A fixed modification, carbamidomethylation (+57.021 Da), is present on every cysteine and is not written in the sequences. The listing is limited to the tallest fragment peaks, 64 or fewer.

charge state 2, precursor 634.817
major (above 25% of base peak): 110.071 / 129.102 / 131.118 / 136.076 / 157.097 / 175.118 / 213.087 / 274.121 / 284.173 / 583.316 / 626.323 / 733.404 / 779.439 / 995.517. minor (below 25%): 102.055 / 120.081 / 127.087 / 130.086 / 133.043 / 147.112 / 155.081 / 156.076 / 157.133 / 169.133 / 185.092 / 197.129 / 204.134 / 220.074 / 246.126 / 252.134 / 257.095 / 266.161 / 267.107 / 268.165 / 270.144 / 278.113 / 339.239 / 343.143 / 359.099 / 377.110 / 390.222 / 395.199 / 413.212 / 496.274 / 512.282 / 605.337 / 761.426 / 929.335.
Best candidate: LCSEPVAVEHK (confidence 0.99)
Mods: only the fixed ones; Elemental formula: C54H89N15O18S; Calculated mass: 1267.6231 Da; Bond coverage: 7 of 10; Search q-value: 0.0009; Protein match: NADP-dependent oxidoreductase domain-containing protein (DPMN_014309, A0A9D4S3C2); Residues: 304-314; Species: Dreissena polymorpha; Neutral mass: 1267.619 Da
Marked peaks:
m/z 147.112: y1
m/z 284.173: y2
m/z 413.212: y3
m/z 512.282: y4
m/z 583.316: y5
m/z 779.439: y7
m/z 390.222: y7^2
m/z 995.517: y9
m/z 274.121: b2
m/z 129.102: y1-H2O
m/z 130.086: y1-NH3
m/z 266.161: y2-H2O
m/z 395.199: y3-H2O
m/z 761.426: y7-H2O
m/z 343.143: b3-H2O
m/z 246.126: a2
m/z 169.133: internal-PV-CO
m/z 197.129: internal-PV
m/z 267.107: internal-EH
m/z 268.165: internal-PVA
m/z 359.099: internal-CSE-H2O
m/z 377.110: internal-CSE
m/z 496.274: internal-PVAVE
m/z 102.055: E immonium
m/z 110.071: H immonium
m/z 133.043: C(cam) immonium

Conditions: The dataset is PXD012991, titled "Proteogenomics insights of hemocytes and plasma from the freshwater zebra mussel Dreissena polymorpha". The material is from Dreissena polymorpha. Cleavage enzyme: trypsin. MS used: Q Exactive.